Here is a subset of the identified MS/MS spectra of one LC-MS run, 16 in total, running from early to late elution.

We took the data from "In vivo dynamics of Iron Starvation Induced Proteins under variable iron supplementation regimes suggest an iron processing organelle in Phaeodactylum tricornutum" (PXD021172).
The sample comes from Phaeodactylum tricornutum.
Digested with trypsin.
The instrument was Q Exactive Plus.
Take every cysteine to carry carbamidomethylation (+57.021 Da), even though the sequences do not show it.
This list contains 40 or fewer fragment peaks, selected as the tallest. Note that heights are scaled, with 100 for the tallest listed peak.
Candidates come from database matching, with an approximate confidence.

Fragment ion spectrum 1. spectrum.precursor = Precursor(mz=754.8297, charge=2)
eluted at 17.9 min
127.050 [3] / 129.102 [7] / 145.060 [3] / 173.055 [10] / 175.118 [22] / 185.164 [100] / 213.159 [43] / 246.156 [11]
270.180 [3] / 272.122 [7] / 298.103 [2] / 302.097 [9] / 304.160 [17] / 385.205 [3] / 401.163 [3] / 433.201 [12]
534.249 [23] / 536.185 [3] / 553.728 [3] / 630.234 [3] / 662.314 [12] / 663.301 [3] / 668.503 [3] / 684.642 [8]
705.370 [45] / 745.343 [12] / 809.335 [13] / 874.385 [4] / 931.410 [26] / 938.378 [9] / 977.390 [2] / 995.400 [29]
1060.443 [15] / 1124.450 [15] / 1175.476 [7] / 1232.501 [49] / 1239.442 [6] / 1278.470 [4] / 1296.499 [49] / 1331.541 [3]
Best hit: LVGDEGEM[+15.9949]QTEER (99%)
PTMs: oxidation on M8
Calculated monoisotopic mass: 1507.6461 Da
Error: -0.8 ppm
Observed mass: 1507.645 Da
Fragment ions:
a2 185.164
y11-CH4SO 1232.501
y11 1296.499
b2 213.159
y8 995.400
y8-CH4SO 931.410
y4 534.249
y1 175.118
y2 304.160
y9-CH4SO 1060.443
y9 1124.450
y6 809.335
y3 433.201
y5 662.314
y6-CH4SO 745.343
GD internal 173.055
GDE internal 302.097
y7 938.378
VGD internal 272.122
y10-CH4SO 1175.476
y7-CH4SO 874.385
y11-H2O 1278.470
b4 385.205
VGDE internal 401.163
b3 270.180
y9-H2O^2+ 553.728
GD-CO internal 145.060
y8-H2O 977.390

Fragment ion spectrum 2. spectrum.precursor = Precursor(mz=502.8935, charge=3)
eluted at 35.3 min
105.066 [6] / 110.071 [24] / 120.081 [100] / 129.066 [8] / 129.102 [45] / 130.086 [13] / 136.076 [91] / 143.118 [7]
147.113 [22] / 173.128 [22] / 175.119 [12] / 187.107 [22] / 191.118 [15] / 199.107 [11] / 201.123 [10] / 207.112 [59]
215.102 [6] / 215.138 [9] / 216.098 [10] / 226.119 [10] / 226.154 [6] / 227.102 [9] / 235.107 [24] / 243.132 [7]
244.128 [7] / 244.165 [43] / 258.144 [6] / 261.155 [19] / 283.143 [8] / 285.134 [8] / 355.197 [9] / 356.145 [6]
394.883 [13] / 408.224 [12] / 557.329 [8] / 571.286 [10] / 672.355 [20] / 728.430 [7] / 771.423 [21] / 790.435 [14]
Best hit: TNFHSDSFYFNK (90%)
PTMs: none
Calculated monoisotopic mass: 1505.6575 Da
Error: +0.7 ppm
Observed mass: 1505.659 Da
Fragment ions:
immonium F 120.081
immonium Y 136.076
SF-CO internal 207.112
y1-H2O 129.102
SF internal 235.107
immonium H 110.071
y1 147.113
y2 261.155
y1-NH3 130.086
y3 408.224
b2 216.098
y4 571.286
FH internal 285.134
y2-NH3 244.128

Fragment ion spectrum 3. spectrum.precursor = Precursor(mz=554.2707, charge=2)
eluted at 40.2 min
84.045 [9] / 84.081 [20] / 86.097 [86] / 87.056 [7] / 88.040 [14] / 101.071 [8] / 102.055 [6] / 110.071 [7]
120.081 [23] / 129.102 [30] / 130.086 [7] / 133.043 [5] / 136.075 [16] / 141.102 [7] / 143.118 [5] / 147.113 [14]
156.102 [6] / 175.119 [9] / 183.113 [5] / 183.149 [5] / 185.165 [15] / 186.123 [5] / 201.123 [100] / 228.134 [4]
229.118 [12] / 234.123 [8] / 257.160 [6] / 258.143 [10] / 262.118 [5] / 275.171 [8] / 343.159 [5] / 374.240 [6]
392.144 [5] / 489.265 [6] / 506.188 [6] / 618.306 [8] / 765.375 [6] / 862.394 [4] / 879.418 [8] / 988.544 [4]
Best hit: DINFEDVQK (99%)
PTMs: none
Calculated monoisotopic mass: 1106.5244 Da
Error: +2.2 ppm
Observed mass: 1106.527 Da
Fragment ions:
a2 201.123
immonium L/I 86.097
y1-H2O 129.102
immonium F 120.081
immonium K-NH3 84.081
y1 147.113
a1 88.040
b2 229.118
y2-NH3 258.143
immonium E-H2O 84.045
y7 879.418
immonium Q 101.071
NF-CO internal 234.123
y5 618.306
y2 275.171
y1-NH3 130.086
immonium N 87.056
y4 489.265
NFED internal 506.188
immonium E 102.055
y2-H2O 257.160
y6 765.375
y3 374.240
NF internal 262.118
b3 343.159
FED internal 392.144
y7-NH3 862.394
IN internal 228.134

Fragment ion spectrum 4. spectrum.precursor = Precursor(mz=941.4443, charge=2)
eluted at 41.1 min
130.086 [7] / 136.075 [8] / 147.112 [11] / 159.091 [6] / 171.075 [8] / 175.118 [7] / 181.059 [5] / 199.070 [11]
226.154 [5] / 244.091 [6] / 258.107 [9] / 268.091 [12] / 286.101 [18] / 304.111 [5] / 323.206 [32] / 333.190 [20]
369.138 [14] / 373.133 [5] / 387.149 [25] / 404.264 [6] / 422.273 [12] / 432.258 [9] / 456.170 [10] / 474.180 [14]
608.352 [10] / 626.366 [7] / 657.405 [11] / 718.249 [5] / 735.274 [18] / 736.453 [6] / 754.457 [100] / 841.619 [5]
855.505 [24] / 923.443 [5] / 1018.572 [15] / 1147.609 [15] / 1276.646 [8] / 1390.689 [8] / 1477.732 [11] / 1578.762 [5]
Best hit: [+42.0106]-SSSTSNEEYTPPKVWK (99%)
PTMs: acetylation on the N-terminus
Calculated monoisotopic mass: 1880.8792 Da
Error: -2.7 ppm
Observed mass: 1880.874 Da
Fragment ions:
y6 754.457
PPK internal 323.206
b4-H2O 387.149
y7 855.505
y2 333.190
b7 735.274
b3-H2O 286.101
y8 1018.572
y9 1147.609
b5-H2O 474.180
PPKV internal 422.273
y12 1477.732
y5 657.405
y1 147.112
b2-H2O 199.070
PPKVW internal 608.352
y3 432.258
y11 1390.689
y10 1276.646
immonium Y 136.075
y1-NH3 130.086
NE internal 244.091
immonium W 159.091
b3 304.111
PK internal 226.154
y13 1578.762
NEE internal 373.133
b7-NH3 718.249

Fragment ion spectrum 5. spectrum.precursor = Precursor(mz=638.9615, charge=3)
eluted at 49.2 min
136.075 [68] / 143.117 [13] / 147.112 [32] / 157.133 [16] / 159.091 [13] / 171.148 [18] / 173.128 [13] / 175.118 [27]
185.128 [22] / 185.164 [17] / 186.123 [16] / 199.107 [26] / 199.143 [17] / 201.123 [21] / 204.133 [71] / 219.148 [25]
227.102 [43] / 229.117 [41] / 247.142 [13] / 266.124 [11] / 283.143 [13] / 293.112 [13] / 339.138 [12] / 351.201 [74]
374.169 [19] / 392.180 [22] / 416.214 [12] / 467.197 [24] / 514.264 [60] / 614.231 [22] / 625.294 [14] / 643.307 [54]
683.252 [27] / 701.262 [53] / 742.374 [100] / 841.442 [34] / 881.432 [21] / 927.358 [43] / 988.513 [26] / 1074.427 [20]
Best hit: NSHQM[+15.9949]SPEFVVEYFGK (99%)
PTMs: oxidation on M5
Calculated monoisotopic mass: 1913.8618 Da
Error: +0.5 ppm
Observed mass: 1913.863 Da
Fragment ions:
y6 742.374
y3 351.201
y2 204.133
immonium Y 136.075
y4 514.264
y5 643.307
b6 701.262
b8 927.358
PE internal 227.102
VE internal 229.117
y7 841.442
y1 147.112
b6-H2O 683.252
y8 988.513
PE-CO internal 199.107
FV-CO internal 219.148
b4 467.197
VEY internal 392.180
b5 614.231
VE-CO internal 201.123
b9 1074.427
PEF internal 374.169
VV-CO internal 171.148
VV internal 199.143
y2-H2O 186.123
y5-H2O 625.294
EY internal 293.112
FV internal 247.142
b3 339.138
HQ internal 266.124

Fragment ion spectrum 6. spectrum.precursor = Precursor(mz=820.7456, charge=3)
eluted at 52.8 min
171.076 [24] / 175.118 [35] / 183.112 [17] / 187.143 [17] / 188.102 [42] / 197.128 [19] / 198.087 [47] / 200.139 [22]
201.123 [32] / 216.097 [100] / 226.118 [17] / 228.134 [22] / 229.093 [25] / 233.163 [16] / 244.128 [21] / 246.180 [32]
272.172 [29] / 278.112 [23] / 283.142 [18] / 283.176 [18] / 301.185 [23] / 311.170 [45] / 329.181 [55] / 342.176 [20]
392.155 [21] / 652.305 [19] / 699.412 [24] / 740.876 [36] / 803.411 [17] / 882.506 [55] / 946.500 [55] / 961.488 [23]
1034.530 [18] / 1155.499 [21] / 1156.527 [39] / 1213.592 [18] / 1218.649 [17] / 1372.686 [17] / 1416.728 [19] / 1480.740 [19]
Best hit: NTLFYNNIFDGSKPM[+15.9949]AASGAVVK (90%)
PTMs: oxidation on M15
Calculated monoisotopic mass: 2459.2155 Da
Error: -0.2 ppm
Observed mass: 2459.215 Da
Fragment ions:
b2 216.097
y10 946.500
b3 329.181
y10-CH4SO 882.506
b2-H2O 198.087
b3-H2O 311.170
a2 188.102
y15^2+ 740.876
y2 246.180
NN internal 229.093
YN internal 278.112
a3 301.185
NI internal 228.134
NI-CO internal 200.139
YNN internal 392.155
NNI internal 342.176
y15 1480.740
y13 1218.649

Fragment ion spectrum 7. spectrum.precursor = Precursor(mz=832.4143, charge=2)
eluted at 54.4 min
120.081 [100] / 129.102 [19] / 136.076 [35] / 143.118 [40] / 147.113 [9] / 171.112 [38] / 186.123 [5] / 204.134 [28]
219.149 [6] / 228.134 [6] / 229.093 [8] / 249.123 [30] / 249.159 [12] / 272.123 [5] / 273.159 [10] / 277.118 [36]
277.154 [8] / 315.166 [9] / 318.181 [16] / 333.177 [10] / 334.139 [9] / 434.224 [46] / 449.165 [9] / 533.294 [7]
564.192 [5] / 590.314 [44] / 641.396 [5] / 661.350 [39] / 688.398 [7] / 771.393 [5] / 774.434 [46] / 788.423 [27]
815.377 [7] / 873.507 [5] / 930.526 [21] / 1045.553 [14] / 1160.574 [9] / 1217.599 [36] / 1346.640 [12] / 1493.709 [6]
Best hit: AVFEGDDGVLAGVTEGK (99%)
PTMs: none
Calculated monoisotopic mass: 1662.8101 Da
Error: +2.4 ppm
Observed mass: 1662.814 Da
Fragment ions:
immonium F 120.081
y8 774.434
y4 434.224
y6 590.314
a2 143.118
y7 661.350
b2 171.112
y13 1217.599
FE internal 277.118
FE-CO internal 249.123
y2 204.134
y10 930.526
y1-H2O 129.102
b3 318.181
y11 1045.553
y14 1346.640
y3 333.177
FEGD internal 449.165
FEG internal 334.139
y3-H2O 315.166
y12 1160.574
y1 147.113
y5 533.294
y15 1493.709
AGV internal 228.134
y9 873.507
DGV internal 272.123
y2-H2O 186.123

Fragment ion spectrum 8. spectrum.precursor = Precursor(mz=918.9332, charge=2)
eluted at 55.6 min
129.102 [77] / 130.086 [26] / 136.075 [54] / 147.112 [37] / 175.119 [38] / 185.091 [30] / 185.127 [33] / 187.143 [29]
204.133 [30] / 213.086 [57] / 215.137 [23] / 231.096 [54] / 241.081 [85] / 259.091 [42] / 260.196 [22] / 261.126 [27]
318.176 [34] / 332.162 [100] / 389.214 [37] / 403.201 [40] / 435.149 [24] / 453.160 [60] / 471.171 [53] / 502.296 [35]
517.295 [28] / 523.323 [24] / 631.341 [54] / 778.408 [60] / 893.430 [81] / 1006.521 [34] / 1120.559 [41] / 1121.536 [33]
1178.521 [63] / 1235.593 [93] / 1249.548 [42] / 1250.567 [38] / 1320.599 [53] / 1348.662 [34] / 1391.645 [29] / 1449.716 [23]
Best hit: EEETLDNLDFNEQLK (99%)
PTMs: none
Calculated monoisotopic mass: 1835.8425 Da
Error: +5.1 ppm
Observed mass: 1835.852 Da
Fragment ions:
y10 1235.593
b2-H2O 241.081
y7 893.430
y1-H2O 129.102
y6 778.408
y5 631.341
a2 231.096
b4-H2O 471.171
b2 259.091
y9 1120.559
y1 147.112
y11 1348.662
y8 1006.521
TL-CO internal 187.143
y4 517.295
y1-NH3 130.086
TL internal 215.137
y12 1449.716
y2 260.196

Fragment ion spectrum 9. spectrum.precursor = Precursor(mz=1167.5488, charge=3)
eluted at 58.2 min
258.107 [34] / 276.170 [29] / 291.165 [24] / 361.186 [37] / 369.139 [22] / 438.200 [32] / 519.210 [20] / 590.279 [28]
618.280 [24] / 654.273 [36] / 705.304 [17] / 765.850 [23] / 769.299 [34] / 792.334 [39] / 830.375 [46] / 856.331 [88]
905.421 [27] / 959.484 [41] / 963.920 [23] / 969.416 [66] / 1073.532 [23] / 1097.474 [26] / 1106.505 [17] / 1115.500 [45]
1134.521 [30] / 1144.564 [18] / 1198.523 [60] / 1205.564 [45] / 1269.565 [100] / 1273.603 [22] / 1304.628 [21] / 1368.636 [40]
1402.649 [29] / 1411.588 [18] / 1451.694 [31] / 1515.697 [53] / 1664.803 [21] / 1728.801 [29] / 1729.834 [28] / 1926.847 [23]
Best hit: IEM[+15.9949]EVNKVNAEEQEIGGVFVATQLSDTDM[+15.9949]GSK (99%)
PTMs: oxidation on M3 and oxidation on M29
Calculated monoisotopic mass: 3499.6334 Da
Error: -2.5 ppm
Observed mass: 3499.625 Da
Fragment ions:
y12 1269.565
y8 856.331
y9 969.416
y11 1198.523
y14 1515.697
b14^2+ 830.375
y23-H2O^2+ 1205.564
b8 959.484
y13 1368.636
y8-CH4SO 792.334
GGVF internal 361.186
y6 654.273
y7 769.299
EQ internal 258.107
y4 438.200
y14-CH4SO 1451.694
y11-CH4SO 1134.521
y17 1728.801
b12 1402.649
a5 590.279
y9-CH4SO 905.421
y10 1097.474
y3 291.165
b5 618.280
b13^2+ 765.850
b9 1073.532
b11 1273.603
y13-CH4SO 1304.628
y17-CH4SO 1664.803
b4 519.210
b10 1144.564
y7-CH4SO 705.304

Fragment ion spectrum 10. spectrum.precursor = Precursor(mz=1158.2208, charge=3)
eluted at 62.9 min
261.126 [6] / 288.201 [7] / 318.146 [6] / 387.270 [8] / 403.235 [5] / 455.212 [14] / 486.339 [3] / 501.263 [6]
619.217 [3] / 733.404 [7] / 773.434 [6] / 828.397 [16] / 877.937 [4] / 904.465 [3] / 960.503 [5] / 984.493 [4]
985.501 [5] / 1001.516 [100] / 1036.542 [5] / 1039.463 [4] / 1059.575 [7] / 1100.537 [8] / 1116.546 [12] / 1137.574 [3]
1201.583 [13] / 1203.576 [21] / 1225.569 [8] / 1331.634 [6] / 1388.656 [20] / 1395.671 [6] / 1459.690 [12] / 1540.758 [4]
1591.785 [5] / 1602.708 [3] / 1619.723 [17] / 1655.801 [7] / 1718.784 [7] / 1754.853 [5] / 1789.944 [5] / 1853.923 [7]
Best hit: LM[+15.9949]GISVRPDDTPLEDVVCAGQSDPGNSCVVIR (99%)
PTMs: oxidation on M2
Calculated monoisotopic mass: 3471.6432 Da
Error: -0.8 ppm
Observed mass: 3471.641 Da
Fragment ions:
y9 1001.516
y11 1203.576
y13 1388.656
y15 1619.723
b15^2+ 828.397
PLED internal 455.212
b11 1201.583
y10 1116.546
y14 1459.690
y3 387.270
b10 1100.537
y2 288.201
b15 1655.801
b17 1853.923
y16 1718.784
y6 733.404
b7 773.434
y9^2+ 501.263
y12 1331.634
b2 261.126
b3 318.146
b9 985.501
b15-CH4SO 1591.785
b16 1754.853
b10-CH4SO 1036.542
y9-NH3 984.493
b16^2+ 877.937
b14 1540.758
y4 486.339
y8 904.465
y15-NH3 1602.708

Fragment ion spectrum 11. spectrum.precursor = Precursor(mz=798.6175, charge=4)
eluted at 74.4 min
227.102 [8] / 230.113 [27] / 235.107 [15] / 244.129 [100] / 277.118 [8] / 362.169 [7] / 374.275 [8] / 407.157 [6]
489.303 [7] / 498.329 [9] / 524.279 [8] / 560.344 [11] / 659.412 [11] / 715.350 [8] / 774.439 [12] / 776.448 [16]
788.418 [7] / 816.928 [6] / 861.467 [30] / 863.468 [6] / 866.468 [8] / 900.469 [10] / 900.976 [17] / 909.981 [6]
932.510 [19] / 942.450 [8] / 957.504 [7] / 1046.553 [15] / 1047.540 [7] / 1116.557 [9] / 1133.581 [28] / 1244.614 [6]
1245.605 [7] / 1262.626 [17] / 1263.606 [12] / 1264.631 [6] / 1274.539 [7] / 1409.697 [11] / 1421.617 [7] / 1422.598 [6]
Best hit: DVFSGDWNDDKAVADFFESNASDVADKVK (90%)
PTMs: none
Calculated monoisotopic mass: 3190.4367 Da
Error: +1.3 ppm
Observed mass: 3190.441 Da
Fragment ions:
y8 861.467
y11 1133.581
y9 932.510
y12 1262.626
y10 1046.553
y7 774.439
y5 560.344
y6 659.412
y13 1409.697
y11-NH3 1116.557
y3 374.275
y12-NH3 1245.605
b3 362.169
y4 489.303
FSGD internal 407.157
y12-H2O 1244.614

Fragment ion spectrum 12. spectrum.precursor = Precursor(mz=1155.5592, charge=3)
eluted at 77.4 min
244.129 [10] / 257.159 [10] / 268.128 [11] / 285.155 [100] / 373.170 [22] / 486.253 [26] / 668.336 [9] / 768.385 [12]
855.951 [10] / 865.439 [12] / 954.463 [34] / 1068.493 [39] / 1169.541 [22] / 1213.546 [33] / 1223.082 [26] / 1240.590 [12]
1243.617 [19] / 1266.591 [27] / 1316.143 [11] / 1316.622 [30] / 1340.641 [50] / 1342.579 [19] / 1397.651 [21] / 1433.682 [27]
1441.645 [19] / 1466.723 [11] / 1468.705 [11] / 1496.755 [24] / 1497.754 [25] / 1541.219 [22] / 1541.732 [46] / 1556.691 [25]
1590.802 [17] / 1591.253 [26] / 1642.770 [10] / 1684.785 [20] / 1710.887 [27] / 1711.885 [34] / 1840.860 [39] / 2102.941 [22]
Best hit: NAVVTDAYVSGATIFDGVKDVEGSDWSETYLR (90%)
PTMs: none
Calculated monoisotopic mass: 3463.6420 Da
Error: +4.0 ppm
Observed mass: 3463.656 Da
Fragment ions:
b3 285.155
b26-NH3^2+ 1340.641
y28^2+ isotope 1541.732
y16 1840.860
y7 954.463
y10 1213.546
y23^2+ 1266.591
y22^2+ 1223.082
y13 1556.691
y28^2+ 1541.219
y18 2102.941
VEGS internal 373.170
y25^2+ 1397.651
y14 1684.785
y11 1342.579
y12 1441.645
y6 768.385
b3-NH3 268.128
y24^2+ 1316.143
a3 257.159
KD internal 244.129

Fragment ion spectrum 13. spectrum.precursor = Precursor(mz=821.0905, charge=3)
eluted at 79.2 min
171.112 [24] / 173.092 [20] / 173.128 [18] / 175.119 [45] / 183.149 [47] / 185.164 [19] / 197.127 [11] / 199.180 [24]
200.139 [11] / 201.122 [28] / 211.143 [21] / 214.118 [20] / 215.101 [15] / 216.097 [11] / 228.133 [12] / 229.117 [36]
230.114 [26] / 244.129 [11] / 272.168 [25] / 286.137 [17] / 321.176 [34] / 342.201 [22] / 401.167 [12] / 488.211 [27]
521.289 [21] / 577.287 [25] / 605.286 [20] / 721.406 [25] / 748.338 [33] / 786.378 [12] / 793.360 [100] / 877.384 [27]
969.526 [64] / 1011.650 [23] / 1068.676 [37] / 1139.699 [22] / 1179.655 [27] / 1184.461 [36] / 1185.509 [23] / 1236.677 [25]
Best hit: GLSGFNVGASYTAGPLFTSLTVSSK (90%)
PTMs: none
Calculated monoisotopic mass: 2460.2537 Da
Error: -1.6 ppm
Observed mass: 2460.250 Da
Fragment ions:
y9 969.526
y3 321.176
y11 1179.655
TAG internal 230.114
y7 721.406
y12 1236.677
b2 171.112
y5 521.289
VGA internal 228.133
b9-NH3 786.378
GAS internal 216.097

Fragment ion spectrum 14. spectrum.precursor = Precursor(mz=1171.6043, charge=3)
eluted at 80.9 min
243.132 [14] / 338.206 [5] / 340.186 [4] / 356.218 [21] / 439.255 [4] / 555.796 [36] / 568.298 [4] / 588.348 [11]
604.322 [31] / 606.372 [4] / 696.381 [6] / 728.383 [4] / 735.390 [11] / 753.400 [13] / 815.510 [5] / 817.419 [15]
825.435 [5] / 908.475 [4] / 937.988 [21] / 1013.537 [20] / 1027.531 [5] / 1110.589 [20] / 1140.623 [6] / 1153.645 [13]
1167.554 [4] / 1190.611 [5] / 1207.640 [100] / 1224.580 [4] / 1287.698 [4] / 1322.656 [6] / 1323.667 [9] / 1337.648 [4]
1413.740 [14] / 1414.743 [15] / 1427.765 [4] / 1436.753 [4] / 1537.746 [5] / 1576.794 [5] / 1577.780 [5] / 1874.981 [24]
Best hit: TKADQAILDALFGTVGAQGGLYDPPPVGGDIQATR (90%)
PTMs: none
Calculated monoisotopic mass: 3511.7947 Da
Error: -1.0 ppm
Observed mass: 3511.791 Da
Fragment ions:
y12 1207.640
y11^2+ 555.796
y12^2+ 604.322
y11 1110.589
y10 1013.537
y8 817.419
y5 588.348
b11 1140.623
y13 1322.656
y12-NH3 1190.611
b10 1027.531
b7 728.383
b12 1287.698
b14-H2O 1427.765

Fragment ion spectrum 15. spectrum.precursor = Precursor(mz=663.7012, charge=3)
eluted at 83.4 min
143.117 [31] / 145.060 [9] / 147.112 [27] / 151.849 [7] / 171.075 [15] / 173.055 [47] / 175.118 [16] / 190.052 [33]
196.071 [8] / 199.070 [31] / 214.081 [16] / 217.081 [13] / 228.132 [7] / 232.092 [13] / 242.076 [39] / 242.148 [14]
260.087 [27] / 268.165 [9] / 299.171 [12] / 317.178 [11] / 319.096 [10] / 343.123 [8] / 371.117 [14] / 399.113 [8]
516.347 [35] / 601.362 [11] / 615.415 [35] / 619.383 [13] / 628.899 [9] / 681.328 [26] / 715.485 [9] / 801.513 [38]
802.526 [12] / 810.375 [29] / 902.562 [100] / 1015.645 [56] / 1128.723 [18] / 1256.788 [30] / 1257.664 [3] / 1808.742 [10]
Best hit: DGSESSGIGALLTSVVGALKK (99%)
PTMs: none
Calculated monoisotopic mass: 1988.0790 Da
Error: +1.4 ppm
Observed mass: 1988.082 Da
Fragment ions:
y9 902.562
y10 1015.645
b2 173.055
b3-H2O 242.076
y8 801.513
y5 516.347
y6 615.415
SE-H2O internal 199.070
y13 1256.788
b3 260.087
y1 147.112
y11 1128.723
IGA internal 242.148
b4-H2O 371.117
a3 232.092
SE internal 217.081
GIGA internal 299.171
y13^2+ 628.899
a2 145.060
GIG internal 228.132

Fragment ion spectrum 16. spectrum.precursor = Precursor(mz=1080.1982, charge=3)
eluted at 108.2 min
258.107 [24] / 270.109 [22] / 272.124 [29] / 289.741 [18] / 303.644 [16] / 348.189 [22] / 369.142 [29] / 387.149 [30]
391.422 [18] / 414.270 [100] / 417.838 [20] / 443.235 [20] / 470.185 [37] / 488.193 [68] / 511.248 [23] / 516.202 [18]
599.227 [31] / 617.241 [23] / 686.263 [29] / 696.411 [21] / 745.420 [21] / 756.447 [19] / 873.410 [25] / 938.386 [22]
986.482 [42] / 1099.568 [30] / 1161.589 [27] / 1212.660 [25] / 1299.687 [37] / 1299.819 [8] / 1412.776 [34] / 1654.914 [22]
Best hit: [+42.0106]-SAADTESYAFSADINQLLSLIINTFYSNK (90%)
PTMs: acetylation on the N-terminus
Calculated monoisotopic mass: 3237.5718 Da
Error: +0.3 ppm
Observed mass: 3237.573 Da
Fragment ions:
b5 488.193
y8 986.482
y11 1299.687
b5-H2O 470.185
y12 1412.776
b6-H2O 599.227
y9 1099.568
b4 387.149
b3 272.124
b4-H2O 369.142
b7-H2O 686.263
y7 873.410
y10 1212.660
AAD internal 258.107
b6 617.241
y4 511.248
b9 938.386
y3 348.189